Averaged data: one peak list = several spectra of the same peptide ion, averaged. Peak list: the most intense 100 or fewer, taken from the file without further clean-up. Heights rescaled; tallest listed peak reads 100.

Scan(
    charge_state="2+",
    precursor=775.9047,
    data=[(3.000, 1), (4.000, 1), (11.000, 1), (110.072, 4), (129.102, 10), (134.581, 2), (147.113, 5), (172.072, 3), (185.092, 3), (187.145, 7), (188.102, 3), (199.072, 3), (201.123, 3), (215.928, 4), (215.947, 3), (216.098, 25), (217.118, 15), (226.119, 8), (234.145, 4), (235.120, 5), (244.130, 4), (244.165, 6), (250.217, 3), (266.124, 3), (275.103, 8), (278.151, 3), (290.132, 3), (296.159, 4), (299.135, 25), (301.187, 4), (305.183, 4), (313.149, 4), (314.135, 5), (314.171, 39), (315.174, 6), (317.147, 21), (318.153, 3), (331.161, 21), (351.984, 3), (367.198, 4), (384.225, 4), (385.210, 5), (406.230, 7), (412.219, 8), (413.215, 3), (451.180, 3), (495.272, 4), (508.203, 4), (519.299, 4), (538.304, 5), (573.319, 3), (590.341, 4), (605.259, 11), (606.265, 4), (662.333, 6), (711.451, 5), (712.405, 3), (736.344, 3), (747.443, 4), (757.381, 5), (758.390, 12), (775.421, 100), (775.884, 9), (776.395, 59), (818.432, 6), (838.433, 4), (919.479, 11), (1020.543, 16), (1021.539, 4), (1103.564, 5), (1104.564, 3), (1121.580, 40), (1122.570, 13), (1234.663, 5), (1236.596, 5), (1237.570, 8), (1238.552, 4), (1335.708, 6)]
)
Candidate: TNTITTTNNALTASK 0.99
Modified residues: none; Calculated monoisotopic mass: 1549.7948 Da
Matched peaks: {"129.10": "y1-H2O", "147.11": "y1", "188.10": "a2", "199.07": "b2-NH3", "216.10": "b2", "217.12": "y2-NH3", "234.15": "y2", "299.14": "b3-H2O", "305.18": "y3", "317.15": "b3", "318.15": "b3 M+1", "406.23": "y4", "412.22": "b4-H2O", "413.22": "int NNAL", "573.32": "y6-NH3", "590.34": "y6", "818.43": "y8", "919.48": "y9", "1020.54": "y10", "1021.54": "y10 M+1", "1103.56": "y11-H2O", "1104.56": "y11-H2O M+1", "1121.58": "y11", "1122.57": "y11 M+1", "1234.66": "y12", "1335.71": "y13"}

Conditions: The sample material stems from Escherichia coli. The data were collected using HCD fragmentation.